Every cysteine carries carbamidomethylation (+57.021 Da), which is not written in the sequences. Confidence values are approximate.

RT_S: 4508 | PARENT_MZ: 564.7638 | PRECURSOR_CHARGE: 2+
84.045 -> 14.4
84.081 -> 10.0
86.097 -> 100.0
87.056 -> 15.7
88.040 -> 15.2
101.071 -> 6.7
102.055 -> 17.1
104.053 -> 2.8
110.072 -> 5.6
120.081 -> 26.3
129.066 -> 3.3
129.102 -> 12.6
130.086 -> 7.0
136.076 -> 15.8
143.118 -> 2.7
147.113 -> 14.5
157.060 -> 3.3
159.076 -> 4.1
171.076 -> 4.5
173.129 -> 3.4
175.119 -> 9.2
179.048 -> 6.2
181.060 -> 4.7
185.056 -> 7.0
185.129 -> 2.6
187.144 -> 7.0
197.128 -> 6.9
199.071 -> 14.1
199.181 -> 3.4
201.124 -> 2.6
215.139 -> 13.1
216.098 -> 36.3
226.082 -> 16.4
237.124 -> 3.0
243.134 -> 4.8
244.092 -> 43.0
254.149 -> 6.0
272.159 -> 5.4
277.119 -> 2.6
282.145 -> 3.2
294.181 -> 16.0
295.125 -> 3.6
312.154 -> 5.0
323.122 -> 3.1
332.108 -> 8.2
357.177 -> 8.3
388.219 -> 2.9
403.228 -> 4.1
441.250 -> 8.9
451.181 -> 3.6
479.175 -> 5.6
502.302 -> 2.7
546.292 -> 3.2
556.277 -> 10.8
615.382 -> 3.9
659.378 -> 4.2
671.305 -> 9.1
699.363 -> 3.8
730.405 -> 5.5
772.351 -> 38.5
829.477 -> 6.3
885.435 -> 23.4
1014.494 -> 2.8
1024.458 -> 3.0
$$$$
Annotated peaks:
84.045  E-H2O immonium
84.081  K-NH3 immonium
86.097  L/I immonium
87.056  a1+
88.040  D immonium
102.055  E immonium
120.081  F immonium
129.102  y1-H2O+
130.086  y1-NH3+
147.113  y1+
187.144  internal IT-CO
197.128  internal IT-H2O
215.139  internal IT
216.098  a2+
226.082  b2-H2O+
243.134  internal EI
244.092  b2+
294.181  y2+
332.108  internal TDD
357.177  b3+
441.250  y3+
479.175  internal TDDF
556.277  y4+
671.305  y5+
772.351  y6+
885.435  y7+
Assignment: NEITDDFFK, high, 99%
Modified residues: none | Chemical formula: C51H73N11O18 | Calculated mass: 1127.5135 Da | Precursor error: -0.4 ppm | Explained intensity: 73% | From protein: Coiled-coil protein (GL50803_0011867, A8BC51) | Residues whose order the peaks leave open: N1-E2

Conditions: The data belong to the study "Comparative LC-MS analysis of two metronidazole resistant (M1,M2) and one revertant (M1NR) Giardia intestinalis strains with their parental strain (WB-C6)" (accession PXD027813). The sample was taken from Giardia lamblia ATCC 50803. Conditions of this sample: material: trophozoite cells; medium: TYI-S-33; strain: WB-C6; genotype: parental, metronidazole sensitive. enzyme=trypsin. Precursors were fragmented using HCD; instrument: Q Exactive Plus.